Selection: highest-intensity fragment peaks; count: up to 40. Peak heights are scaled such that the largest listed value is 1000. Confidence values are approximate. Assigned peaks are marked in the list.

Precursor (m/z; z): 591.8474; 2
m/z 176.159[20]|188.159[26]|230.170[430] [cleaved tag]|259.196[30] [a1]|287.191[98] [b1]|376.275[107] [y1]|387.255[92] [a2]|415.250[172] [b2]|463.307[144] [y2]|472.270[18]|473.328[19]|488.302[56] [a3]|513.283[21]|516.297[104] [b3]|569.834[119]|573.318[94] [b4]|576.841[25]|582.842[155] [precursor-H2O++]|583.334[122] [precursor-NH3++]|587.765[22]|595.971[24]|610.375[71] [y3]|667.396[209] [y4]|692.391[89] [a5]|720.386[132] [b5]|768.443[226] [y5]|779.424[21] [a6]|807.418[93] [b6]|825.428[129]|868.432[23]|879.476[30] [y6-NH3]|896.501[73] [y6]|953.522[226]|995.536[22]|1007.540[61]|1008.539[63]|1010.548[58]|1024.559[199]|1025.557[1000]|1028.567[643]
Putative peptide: (+229.16)-GQTGFSK(+229.16) (0.99)
Formula: C47[13C]8H89N11[15N]2O15
Error: -0.7 ppm
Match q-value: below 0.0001
Protein: 4-aminobutyrate aminotransferase, mitochondrial (ABAT, A0ABI7WPM3)
Position in protein: 185-191
Taxon: Felis catus
Neutral mass: 1181.680 Da
Order not fixed by the main ion series: none

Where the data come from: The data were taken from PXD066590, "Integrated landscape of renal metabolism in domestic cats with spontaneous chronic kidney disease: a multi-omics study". Organism of origin: Felis catus. The study profiles metabolic reprogramming in the kidneys of domestic cats with spontaneous chronic kidney disease, comparing healthy controls, early-stage (IRIS 1/2) and late-stage (IRIS 3/4) CKD. Renal cortex and medulla proteomes were measured with TMT 6-plex multiplexing, with pooled reference channels in every set, alongside serum metabolomics and tissue RNA-seq. Recorded for this sample: material: kidney cortex. Proteolytic enzyme: trypsin. The peptides were measured on Orbitrap Fusion Lumos.